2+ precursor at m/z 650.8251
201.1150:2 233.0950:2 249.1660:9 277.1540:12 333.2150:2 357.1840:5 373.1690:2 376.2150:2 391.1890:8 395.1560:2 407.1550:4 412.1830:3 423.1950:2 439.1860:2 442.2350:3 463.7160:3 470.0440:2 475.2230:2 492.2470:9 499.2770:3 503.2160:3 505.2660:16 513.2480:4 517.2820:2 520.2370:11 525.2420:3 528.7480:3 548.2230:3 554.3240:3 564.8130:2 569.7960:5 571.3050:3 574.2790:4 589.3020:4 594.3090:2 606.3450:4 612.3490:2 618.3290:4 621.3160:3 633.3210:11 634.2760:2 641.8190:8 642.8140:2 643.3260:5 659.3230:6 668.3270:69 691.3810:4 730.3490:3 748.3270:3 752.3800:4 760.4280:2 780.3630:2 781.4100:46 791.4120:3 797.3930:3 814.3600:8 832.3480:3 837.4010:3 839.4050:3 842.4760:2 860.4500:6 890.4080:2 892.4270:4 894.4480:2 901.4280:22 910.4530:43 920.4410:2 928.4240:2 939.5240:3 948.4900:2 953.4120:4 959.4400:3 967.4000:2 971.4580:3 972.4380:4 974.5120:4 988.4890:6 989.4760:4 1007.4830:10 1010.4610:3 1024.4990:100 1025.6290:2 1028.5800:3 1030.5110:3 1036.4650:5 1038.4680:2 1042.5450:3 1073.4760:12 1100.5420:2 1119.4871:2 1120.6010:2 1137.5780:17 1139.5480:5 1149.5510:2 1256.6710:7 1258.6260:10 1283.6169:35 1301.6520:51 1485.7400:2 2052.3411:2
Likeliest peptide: YLNELYGDSVK [99%]
PTMs: none
Monoisotopic mass: 1299.6347 Da
Share of listed intensity explained: 48%
Observed mass: 1299.636 Da
Order not fixed by the main ion series: G7-D8, S9-K11
Peak labels:
y9	1024.50
y6	668.33
y7	781.41
y8	910.45
y10	1137.58
y5	505.27
b2	277.15
b5	633.32
b4	520.24
y9-NH3	1007.48
a4	492.25
p-H2O++	641.82
y8-H2O	892.43
b4-NH3	503.22
y3	333.22

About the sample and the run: The sample derives from Phytophthora nicotianae. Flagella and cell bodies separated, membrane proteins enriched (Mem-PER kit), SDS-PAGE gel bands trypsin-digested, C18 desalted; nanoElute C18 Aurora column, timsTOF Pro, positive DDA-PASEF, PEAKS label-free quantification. Sample conditions: material: zoospore flagella membrane fraction; time: zoospore stage; medium: V8 liquid medium, then 2% water agar for 7 days, zoospores released in water; extract: membrane-enriched (Mem-PER), SDS-PAGE gel band in-gel tryptic digest. Protein digestion was performed with trypsin. The measurements were made on timsTOF Pro.